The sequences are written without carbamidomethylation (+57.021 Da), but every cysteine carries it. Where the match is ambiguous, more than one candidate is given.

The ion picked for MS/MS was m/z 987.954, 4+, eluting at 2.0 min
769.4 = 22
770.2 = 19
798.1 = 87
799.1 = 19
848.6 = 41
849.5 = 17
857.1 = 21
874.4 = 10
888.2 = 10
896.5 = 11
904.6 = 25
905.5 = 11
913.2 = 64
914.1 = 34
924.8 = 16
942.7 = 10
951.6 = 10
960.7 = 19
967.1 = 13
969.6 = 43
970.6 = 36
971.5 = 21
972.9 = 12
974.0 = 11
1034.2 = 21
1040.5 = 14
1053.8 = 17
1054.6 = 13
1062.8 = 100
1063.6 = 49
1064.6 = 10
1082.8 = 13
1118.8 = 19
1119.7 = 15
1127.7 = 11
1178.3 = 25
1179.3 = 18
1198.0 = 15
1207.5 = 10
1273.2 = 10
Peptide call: SVNSM(+15.99)GLGM(+15.99)MGGGSLDDALGELETGSADAVVVLENDLHR
Estimated confidence: less likely
Next best: SVNSM(+15.99)GLGMM(+15.99)GGGSLDDALGELETGSADAVVVLENDLHR [less likely]; SVNSMGLGM(+15.99)M(+15.99)GGGSLDDALGELETGSADAVVVLENDLHR [less likely]
The fragments leave the site open.
Labelled peaks (first sequence): 798.1 y15++, 848.6 y16++, 896.5 y7, 913.2 y17++ or b19++, 969.6 y18++, 1034.2 y19++, 1040.5 b10, 1062.8 y20++, 1127.7 b23++, 1178.3 b24++

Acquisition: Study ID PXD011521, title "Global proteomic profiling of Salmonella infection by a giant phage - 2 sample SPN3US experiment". Digested with trypsin. Tandem mass spectra were obtained on LTQ Orbitrap Velos. Fragment m/z values are accurate only to about 0.5.